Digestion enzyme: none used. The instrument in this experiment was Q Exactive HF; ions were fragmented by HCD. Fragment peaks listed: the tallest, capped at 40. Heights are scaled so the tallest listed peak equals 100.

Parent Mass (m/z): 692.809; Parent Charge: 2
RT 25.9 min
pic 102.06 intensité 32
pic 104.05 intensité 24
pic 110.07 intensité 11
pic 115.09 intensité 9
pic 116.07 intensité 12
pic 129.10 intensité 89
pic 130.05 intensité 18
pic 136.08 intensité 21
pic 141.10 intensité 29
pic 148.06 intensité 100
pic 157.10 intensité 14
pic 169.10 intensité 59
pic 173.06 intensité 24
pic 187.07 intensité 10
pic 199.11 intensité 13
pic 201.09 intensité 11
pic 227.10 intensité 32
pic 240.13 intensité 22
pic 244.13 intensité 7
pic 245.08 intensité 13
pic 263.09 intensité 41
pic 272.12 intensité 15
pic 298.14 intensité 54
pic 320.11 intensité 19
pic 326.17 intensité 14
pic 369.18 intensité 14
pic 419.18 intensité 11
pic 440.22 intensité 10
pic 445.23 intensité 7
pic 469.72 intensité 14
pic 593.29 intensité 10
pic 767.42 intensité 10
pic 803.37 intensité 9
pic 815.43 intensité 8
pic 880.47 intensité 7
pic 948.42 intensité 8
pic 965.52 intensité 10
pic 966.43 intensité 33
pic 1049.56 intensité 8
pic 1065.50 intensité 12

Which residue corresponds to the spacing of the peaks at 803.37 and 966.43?
A difference of 163.06 is observed; it matches tyrosine (Y), residue mass 163.06.

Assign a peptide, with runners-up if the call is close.
VGMGQKDSYVGDE (99%)

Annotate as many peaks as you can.
148.06 [y1+]; 263.09 [y2+]; 320.11 [y3+]; 419.18 [y4+]; 157.10 [b2+]; 803.37 [b8+]; 966.43 [b9+]; 1065.50 [b10+]; 130.05 [y1-H2O+]; 245.08 [y2-H2O+]; 948.42 [b9-H2O+]; 129.10 [a2+]; 173.06 [int GD]; 244.13 [int KD]; 272.12 [int VGD]; 102.06 [imm E]; 104.05 [imm M]; 136.08 [imm Y]